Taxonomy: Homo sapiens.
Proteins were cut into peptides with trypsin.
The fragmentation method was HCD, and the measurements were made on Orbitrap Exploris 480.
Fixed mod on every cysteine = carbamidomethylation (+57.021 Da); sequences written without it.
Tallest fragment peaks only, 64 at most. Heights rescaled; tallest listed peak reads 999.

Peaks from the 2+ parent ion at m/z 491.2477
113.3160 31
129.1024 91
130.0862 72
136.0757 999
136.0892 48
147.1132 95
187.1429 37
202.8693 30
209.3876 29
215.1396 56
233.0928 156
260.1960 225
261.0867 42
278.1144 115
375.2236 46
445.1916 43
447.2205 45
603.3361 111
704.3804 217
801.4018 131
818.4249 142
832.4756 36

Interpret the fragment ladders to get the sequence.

The precursor ion (m/z 491.2477, charge 2+) has a neutral mass of 980.481 Da.

Reading from the C-terminal end, the y series starts at water plus a proton (19.018):
y1 147.1132: +128.0954 = K
y2 260.1960: +113.0828 = L/I
y3 375.2236: +115.0276 = D
y5 603.3361: +228.1125 = possibly D + L/I, or E + V, or M + P
y6 704.3804: +101.0443 = T
y7 818.4249: +114.0445 = N
Delta mass, final y ion to intact peptide (MH+): 163.06 = Y

Reading, N- to C-terminus: YNT[228.1125 Da]DLK (unresolved stretches are given as masses). L is written for L/I.

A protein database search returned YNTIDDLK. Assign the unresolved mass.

ID accounts for the 228.1125 gap (calc. 228.111).
Whole peptide: calculated 980.481 Da, measured 980.481.

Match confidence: 0.99
Ion assignments:
136.08  imm Y
260.20  y2
704.38  y6
818.42  y7
801.40  y7-NH3
278.11  b2
603.34  y5
147.11  y1
129.10  y1-H2O
130.09  y1-NH3
215.14  internal TI
375.22  y3
445.19  internal TIDD
261.09  b2-NH3
187.14  internal TI-CO